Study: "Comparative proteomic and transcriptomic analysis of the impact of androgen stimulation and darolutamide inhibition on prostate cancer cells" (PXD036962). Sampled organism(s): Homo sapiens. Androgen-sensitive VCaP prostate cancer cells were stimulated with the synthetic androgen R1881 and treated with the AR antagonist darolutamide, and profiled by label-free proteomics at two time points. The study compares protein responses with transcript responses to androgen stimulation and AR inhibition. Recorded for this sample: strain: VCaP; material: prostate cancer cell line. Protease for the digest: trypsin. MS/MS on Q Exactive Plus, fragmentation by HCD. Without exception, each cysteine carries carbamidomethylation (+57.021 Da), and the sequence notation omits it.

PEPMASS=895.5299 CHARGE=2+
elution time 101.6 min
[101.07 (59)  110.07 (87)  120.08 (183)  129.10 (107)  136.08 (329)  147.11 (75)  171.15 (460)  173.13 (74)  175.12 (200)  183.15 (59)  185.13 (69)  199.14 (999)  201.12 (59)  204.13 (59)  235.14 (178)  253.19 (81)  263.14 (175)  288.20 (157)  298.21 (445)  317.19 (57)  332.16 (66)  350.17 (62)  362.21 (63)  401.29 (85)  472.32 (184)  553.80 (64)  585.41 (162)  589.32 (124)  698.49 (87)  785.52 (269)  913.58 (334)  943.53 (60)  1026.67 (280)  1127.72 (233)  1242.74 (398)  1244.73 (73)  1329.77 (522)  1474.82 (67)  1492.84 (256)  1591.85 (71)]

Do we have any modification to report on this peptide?
Yes. The peptide carries the following: deamidation on N6.

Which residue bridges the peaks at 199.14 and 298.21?
Observed difference: 99.07. Matching residue: valine (V). Residue mass: 99.07.

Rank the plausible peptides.
1. VVVYSN[+0.9840]TIQSIIAIIR - 99%

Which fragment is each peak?
immonium Q at 101.07, immonium Y at 136.08, a2 at 171.15, internal-SI-CO at 173.13, y1 at 175.12, internal-IA at 185.13, b2 at 199.14, internal-SI at 201.12, internal-VY-CO at 235.14, internal-VY at 263.14, y2 at 288.20, b3 at 298.21, internal-VYS-H2O at 332.16, internal-VYS at 350.17, internal-VVY at 362.21, y3 at 401.29, y4 at 472.32, y5 at 585.41, y6 at 698.49, y7 at 785.52, y8 at 913.58, y9 at 1026.67, y10 at 1127.72, y11 at 1242.74, y12 at 1329.77, y13-H2O at 1474.82, y13 at 1492.84